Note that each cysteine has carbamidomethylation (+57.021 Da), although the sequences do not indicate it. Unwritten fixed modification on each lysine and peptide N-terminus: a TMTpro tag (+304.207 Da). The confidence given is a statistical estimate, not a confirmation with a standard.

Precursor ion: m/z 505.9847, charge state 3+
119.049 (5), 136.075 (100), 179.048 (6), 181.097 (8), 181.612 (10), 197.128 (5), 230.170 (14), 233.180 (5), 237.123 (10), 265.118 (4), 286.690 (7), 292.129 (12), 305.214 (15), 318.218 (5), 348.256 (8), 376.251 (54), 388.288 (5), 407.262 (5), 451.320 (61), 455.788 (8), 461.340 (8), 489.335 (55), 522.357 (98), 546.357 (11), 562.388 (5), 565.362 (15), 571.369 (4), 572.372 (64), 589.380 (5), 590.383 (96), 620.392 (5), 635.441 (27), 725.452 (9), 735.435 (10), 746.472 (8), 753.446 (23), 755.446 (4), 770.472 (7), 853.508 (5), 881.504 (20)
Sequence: AITYQIAK [firm]
Mods: only the fixed ones
Molecular formula: C58[13C]14H120N12[15N]4O18
Taxon: Homo sapiens
Peak annotations:
- imm. Y, 136.075
- int. TY-CO, 237.123
- int. TY, 265.118
- int. YQ, 292.129
- whole tag, 305.214
- a1, 348.256
- b1, 376.251
- y1, 451.320
- a2, 461.340
- b2, 489.335
- y2, 522.357
- a3, 562.388
- b3-H2O, 572.372
- b3, 590.383
- y3, 635.441
- a4, 725.452
- b4-H2O, 735.435
- y4-NH3, 746.472
- b4, 753.446
- a5, 853.508
- b5, 881.504

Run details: In terms of species, the sample is from Homo sapiens. Conditions of this sample: material: Merkel cell carcinoma cells. The peptides come from proteins digested with trypsin. Spectra were recorded on Orbitrap Eclipse using HCD fragmentation.